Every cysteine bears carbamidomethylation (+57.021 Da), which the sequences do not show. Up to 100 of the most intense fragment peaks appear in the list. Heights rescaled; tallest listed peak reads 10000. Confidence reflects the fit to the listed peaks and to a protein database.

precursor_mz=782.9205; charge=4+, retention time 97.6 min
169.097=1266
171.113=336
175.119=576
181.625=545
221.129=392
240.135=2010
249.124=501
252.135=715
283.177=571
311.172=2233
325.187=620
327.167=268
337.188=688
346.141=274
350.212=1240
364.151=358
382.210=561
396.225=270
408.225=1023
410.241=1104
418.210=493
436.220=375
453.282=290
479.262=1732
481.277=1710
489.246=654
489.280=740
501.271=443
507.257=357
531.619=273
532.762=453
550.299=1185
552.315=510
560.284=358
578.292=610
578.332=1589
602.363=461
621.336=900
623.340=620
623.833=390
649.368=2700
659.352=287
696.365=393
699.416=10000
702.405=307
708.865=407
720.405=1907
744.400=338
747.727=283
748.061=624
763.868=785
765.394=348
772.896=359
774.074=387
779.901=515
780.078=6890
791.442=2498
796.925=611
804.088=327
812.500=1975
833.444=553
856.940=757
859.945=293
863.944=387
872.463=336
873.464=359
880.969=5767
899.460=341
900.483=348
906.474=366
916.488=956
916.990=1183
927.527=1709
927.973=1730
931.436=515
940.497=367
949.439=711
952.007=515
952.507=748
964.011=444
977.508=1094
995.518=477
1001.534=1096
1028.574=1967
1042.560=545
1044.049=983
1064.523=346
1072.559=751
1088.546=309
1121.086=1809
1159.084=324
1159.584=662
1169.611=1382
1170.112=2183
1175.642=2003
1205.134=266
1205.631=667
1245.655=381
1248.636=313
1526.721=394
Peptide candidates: unidentified

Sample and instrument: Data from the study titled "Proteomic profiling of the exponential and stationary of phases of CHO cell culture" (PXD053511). Sampled organism(s): Cricetulus griseus. The proteins underwent trypsin digestion. Run on Orbitrap Eclipse, fragmented with HCD.